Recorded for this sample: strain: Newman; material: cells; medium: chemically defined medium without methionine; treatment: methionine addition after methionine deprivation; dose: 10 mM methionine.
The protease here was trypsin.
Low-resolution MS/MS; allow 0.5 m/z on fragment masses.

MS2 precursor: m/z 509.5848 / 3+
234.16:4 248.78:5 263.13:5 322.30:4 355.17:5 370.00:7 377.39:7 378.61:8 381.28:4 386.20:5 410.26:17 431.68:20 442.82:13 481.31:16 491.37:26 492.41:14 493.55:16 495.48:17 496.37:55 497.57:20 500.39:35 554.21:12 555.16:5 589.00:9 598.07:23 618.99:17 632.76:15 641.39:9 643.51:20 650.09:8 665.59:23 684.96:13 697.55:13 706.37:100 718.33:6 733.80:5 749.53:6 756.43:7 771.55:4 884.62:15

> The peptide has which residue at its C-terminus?
That is proline (P).

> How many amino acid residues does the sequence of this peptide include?
Residue count: 12.

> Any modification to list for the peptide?
Affirmative: a heavy SILAC label on R1 and a heavy SILAC label on K10.

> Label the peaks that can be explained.
263.13 = y2 +FP; 496.37 = y4 +PK[Label:13C(6)15N(2)]; 248.78 = y4++; 643.51 = y5 +F; 322.30 = y5++; 771.55 = y6 +Q; 386.20 = y6++; 641.39 = b5; 756.43 = b6 +D; 884.62 = b7 +Q; 442.82 = b7++; 632.76 = b10++ +FPK[Label:13C(6)15N(2)]; 706.37 = b11++ +F; 381.28 = y3-H2O; 697.55 = b11-H2O++

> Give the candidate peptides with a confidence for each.
R[Label:13C(6)15N(4)]DPDFDQFPK[Label:13C(6)15N(2)]FP
Confidence: 0.99

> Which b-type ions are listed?
b5, b6, b7, b10 and b11.

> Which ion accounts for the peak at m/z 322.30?
That peak, m/z 322.30, is y5++: the last 5 residues (FPKFP), charge 2+.